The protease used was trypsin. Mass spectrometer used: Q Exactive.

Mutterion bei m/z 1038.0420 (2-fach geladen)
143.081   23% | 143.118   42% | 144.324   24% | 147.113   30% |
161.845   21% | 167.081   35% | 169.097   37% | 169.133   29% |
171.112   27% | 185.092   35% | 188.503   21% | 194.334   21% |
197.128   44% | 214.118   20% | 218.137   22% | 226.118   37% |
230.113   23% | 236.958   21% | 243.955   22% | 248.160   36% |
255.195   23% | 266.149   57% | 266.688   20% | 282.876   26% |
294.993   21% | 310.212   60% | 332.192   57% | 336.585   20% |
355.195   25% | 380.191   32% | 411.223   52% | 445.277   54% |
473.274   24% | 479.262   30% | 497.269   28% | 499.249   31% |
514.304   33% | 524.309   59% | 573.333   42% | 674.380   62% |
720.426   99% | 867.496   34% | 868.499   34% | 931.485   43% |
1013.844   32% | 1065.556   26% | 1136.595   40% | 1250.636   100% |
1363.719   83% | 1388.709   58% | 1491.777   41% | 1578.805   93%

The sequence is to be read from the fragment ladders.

Converting the precursor at m/z 1038.0420 (2+) to neutral mass gives 2074.069 Da.

The y series is read from the C-terminus and starts from water plus a proton (19.018):
y1 147.113: +128.095 = K
y3 332.192: +185.079 = a gap (could be A + N, or G + Q, in either order)
y4 445.277: +113.085 = L/I
y5 573.333: +128.056 = Q
y6 674.380: +101.047 = T
y? 1065.556: +391.176 = unidentified residues
y? 1136.595: +71.039 = A
y? 1250.636: +114.041 = N
y? 1363.719: +113.083 = L/I
y? 1491.777: +128.058 = Q
y? 1578.805: +87.028 = S
Final y -> MH+: 496.27 = unidentified residues

We read the b series from the N-terminus, starting from a proton (1.007):
b2 143.081: +142.074 = a mass that would fit A + A
b3 214.118: +71.037 = A
b? 497.269: +283.151 = a gap (could be P + W, in either order)

Putting the steps together: [142.074]A[283.151]SQLNA[391.176]TQL[185.079]K. This is not a full sequence. L = Leu or Ile.

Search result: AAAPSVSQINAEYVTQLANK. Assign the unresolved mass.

142.074: AA, 142.074 by calculation
283.151: PSV, 283.153 by calculation
391.176: EYV, 391.174 by calculation
185.079: AN, 185.080 by calculation
Whole peptide: calculated 2074.069 Da, measured 2074.069.

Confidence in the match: 99%
Assignments: 1250.64 y11 | 1578.81 y14 | 1363.72 y12 | 674.38 y6 | 332.19 y3 | 445.28 y4 | 931.49 y17 2+ | 573.33 y5 | 1491.78 y13 | 1136.60 y10 | 169.10 internal AP | 167.08 internal PS-H2O | 185.09 internal PS | 380.19 b5-H2O | 499.25 internal PSVSQ | 147.11 y1 | 479.26 b6-H2O | 497.27 b6 | 1065.56 y9 | 355.20 internal APSV | 143.08 b2 | 230.11 internal TQ | 214.12 b3